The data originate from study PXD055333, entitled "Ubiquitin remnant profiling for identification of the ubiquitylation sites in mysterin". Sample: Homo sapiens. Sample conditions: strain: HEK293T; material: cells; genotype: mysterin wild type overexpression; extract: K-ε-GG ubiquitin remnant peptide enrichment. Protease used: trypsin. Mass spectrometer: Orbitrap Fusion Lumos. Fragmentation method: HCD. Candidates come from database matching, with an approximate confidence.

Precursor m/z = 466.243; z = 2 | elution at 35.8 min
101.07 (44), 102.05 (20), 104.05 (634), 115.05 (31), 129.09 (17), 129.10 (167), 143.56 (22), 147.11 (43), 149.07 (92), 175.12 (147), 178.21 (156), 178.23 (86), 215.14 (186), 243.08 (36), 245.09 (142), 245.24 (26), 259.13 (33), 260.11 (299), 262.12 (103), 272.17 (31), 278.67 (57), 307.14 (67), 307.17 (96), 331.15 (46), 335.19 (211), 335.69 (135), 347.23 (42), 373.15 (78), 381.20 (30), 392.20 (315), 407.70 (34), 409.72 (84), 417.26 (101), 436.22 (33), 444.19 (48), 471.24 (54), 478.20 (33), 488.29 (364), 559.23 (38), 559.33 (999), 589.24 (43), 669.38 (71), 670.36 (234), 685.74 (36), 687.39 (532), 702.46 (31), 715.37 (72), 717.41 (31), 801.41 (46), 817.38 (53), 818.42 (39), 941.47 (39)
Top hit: [Acetyl]-AMQAAK[GG]R (99%)
Formula: C37H66N14O12S
Calculated mass: 930.4705 Da
Protein: Splicing factor 3B subunit 6 (SF3B6, Q9Y3B4)
Organism: Homo sapiens
Residues the ladder does not order: none
Assignments: 559.33 y(4), 104.05 imm(M), 687.39 y(5), 488.29 y(3), 260.11 internal MQ, 670.36 y(5)-NH3, 175.12 y(1), 245.09 b(2), 335.69 y(5)-NH3++, 417.26 y(2), 409.72 y(6)++, 373.15 b(3), 444.19 b(4), 331.15 internal MQA, 801.41 y(6)-NH3, 101.07 imm(Q), 818.42 y(6)